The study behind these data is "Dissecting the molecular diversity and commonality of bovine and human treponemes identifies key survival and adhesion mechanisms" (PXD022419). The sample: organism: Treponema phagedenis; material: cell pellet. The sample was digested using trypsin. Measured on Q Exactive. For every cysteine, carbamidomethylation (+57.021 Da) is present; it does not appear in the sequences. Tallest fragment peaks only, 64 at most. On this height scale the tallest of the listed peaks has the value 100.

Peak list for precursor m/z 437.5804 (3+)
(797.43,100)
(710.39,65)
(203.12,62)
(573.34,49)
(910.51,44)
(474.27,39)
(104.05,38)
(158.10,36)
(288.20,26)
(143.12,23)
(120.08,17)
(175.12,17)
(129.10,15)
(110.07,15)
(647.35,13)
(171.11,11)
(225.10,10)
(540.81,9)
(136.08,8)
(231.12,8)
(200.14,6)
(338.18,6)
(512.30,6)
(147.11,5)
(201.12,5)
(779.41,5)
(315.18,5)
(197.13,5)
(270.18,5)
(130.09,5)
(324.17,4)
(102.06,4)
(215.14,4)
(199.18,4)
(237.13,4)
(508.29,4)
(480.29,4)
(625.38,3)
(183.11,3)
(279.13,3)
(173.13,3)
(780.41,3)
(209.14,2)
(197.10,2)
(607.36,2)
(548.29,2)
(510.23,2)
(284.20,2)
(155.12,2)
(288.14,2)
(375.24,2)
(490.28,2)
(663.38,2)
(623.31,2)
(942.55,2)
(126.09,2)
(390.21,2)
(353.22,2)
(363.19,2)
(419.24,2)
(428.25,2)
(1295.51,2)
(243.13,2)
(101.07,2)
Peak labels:
- y1+, 175.12
- y2+, 288.20
- y4+, 474.27
- y5+, 573.34
- y6+, 710.39
- y7+, 797.43
- y8+, 910.51
- y9++, 512.30
- y10++, 540.81
- b2+, 231.12
- b3+, 288.14
- y7-H2O+, 779.41
- y7-NH3+, 780.41
- y7-H2O++, 390.21
- a2+, 203.12
- internal-GI-CO, 143.12
- internal-GI, 171.11
- internal-IS-CO, 173.13
- internal-IS-H2O, 183.11
- internal-SH-CO, 197.10
- internal-IS, 201.12
- internal-HV-CO, 209.14
- internal-EL-CO, 215.14
- internal-SH, 225.10
- internal-HV, 237.13
- internal-EL, 243.13
- internal-VGI, 270.18
- internal-GII, 284.20
- internal-SHV, 324.17
- internal-ISH, 338.18
- imm(E), 102.06
- imm(M), 104.05
- imm(H), 110.07
Suggested sequence: MVGIISHVGELR
Probability: 0.99
Mods: none
Molecular formula: C57H99N17O16S
Theoretical neutral mass: 1309.7176 Da
Precursor mass error: +1.3 ppm
Intensity explained: 78%
Backbone bonds with an ion: 9 of 11
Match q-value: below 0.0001
From protein: Nuclease SbcCD subunit C (sbcC, A0AAE6M7S3)
Position in protein: 997-1008
Observed mass: 1309.719 Da
Residues the ladder does not order: M1-V2, G9-E10